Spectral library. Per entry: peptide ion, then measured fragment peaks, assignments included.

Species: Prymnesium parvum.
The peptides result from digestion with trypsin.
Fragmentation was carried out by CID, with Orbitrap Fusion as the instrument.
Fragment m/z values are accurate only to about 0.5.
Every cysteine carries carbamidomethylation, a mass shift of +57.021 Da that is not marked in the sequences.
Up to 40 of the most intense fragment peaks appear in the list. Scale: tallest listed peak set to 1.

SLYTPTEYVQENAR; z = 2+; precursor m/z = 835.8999
333.2, 0.10;
352.1, 0.11;
465.2, 0.26 [b4];
504.0, 0.12;
505.2, 0.18 [y8(2+)];
544.6, 0.11;
555.4, 0.10 [y9(2+)];
601.1, 0.12;
603.8, 0.14 [y10(2+)];
617.3, 0.22 [y5];
618.3, 0.11 [y5 isotope];
619.3, 0.26;
654.3, 0.13 [y11(2+)];
654.7, 0.15;
689.3, 0.17;
690.3, 0.55;
716.4, 0.16 [y6];
733.8, 0.19;
735.7, 0.15;
736.3, 0.11;
792.3, 0.11 [b7];
801.5, 0.11;
804.2, 0.13;
818.4, 0.40;
819.4, 0.27;
819.8, 0.12;
826.9, 0.46 [prec-H2O(2+)];
827.5, 0.54;
879.5, 0.21 [y7];
955.5, 0.10 [b8];
1052.4, 0.14;
1118.5, 0.11;
1206.6, 1.00 [y10];
1207.5, 0.29 [y10 isotope];
1207.8, 0.12;
1307.5, 0.17;
1308.7, 0.21;
1319.7, 0.18;
1320.4, 0.09;
1320.8, 0.15
P(correct): 99%

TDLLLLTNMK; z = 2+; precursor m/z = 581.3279
199.2, 0.12 [b2-H2O];
217.0, 0.08 [b2];
227.2, 0.11;
278.1, 0.08 [y2];
330.2, 0.36 [b3];
374.2, 0.13 [y3-H2O];
375.2, 0.04;
392.2, 0.55 [y3];
397.3, 0.07;
415.3, 0.14 [a4];
425.3, 0.06 [b4-H2O];
443.2, 0.49 [b4];
459.3, 0.06;
467.7, 0.05;
473.3, 0.08 [y8(2+)];
487.4, 0.14;
493.0, 0.07;
493.3, 0.78 [y4];
504.3, 0.05;
507.2, 0.08;
528.3, 0.06 [a5];
538.2, 0.08;
556.4, 0.62 [b5];
563.2, 0.06;
569.3, 0.04;
571.7, 0.11;
572.3, 0.37 [prec-H2O(2+)];
606.4, 0.89 [y5];
617.3, 0.07;
651.4, 0.10 [b6-H2O];
657.5, 0.06;
669.5, 0.54 [b6];
674.4, 0.28;
719.4, 1.00 [y6];
752.5, 0.10 [b7-H2O];
770.4, 0.29 [b7];
787.5, 0.06;
832.6, 0.35 [y7];
934.5, 0.24;
945.6, 0.19 [y8]
P(correct): 99%

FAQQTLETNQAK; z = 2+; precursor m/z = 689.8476
218.1, 0.20 [y2];
346.2, 0.12 [y3];
447.4, 0.14;
460.3, 0.41 [y4];
475.2, 0.31 [b4];
517.2, 0.44 [y9(2+)];
536.3, 0.22;
536.7, 0.16;
537.1, 0.15;
544.4, 0.19;
546.4, 0.26;
560.6, 0.15;
561.3, 0.71 [y5];
571.9, 0.36;
572.3, 0.24;
576.4, 0.33 [b5];
578.3, 0.16;
580.6, 0.24;
601.0, 0.12;
614.8, 0.13;
625.6, 0.14;
627.3, 0.12;
640.3, 0.36;
640.7, 0.21;
641.3, 0.20;
654.3, 0.12;
655.4, 0.13;
656.7, 0.18;
657.3, 0.16;
671.3, 0.86 [b6-H2O];
671.8, 0.32;
672.3, 0.97 [b6-NH3 or y6-H2O];
672.7, 0.17;
680.3, 0.37;
680.9, 1.00 [prec-H2O(2+)];
803.5, 0.61 [y7];
904.4, 0.52 [y8];
1032.5, 0.28 [y9];
1161.5, 0.20 [b10];
1232.5, 0.18 [b11]
P(correct): 99%

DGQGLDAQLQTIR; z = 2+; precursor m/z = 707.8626
288.3, 0.17 [y2];
389.3, 0.65 [y3];
453.3, 0.17 [b5-H2O];
454.1, 0.28 [b5-NH3];
471.2, 0.25 [b5];
517.4, 0.76 [y4];
518.3, 0.21 [y4 isotope];
565.2, 0.19;
568.0, 0.19;
585.3, 0.40;
586.4, 0.47 [b6];
587.3, 0.53;
601.6, 0.25;
615.7, 0.48;
616.2, 0.31;
630.4, 0.45 [y5];
640.4, 0.18;
641.3, 0.18;
682.2, 0.22;
690.3, 0.31;
696.4, 0.34;
698.9, 1.00 [prec-H2O(2+)];
699.3, 0.72;
699.7, 0.19;
758.2, 0.22;
758.6, 0.24 [y6];
785.3, 0.20 [b8];
828.4, 0.27;
829.5, 0.97 [y7];
830.5, 0.98;
834.4, 0.23;
857.5, 0.18;
898.5, 0.35 [b9];
944.6, 0.84 [y8];
945.5, 0.25 [y8 isotope];
946.5, 0.22;
988.5, 0.33;
1026.5, 0.41 [b10];
1114.6, 0.24 [y10];
1240.5, 0.35 [b12]
P(correct): 99%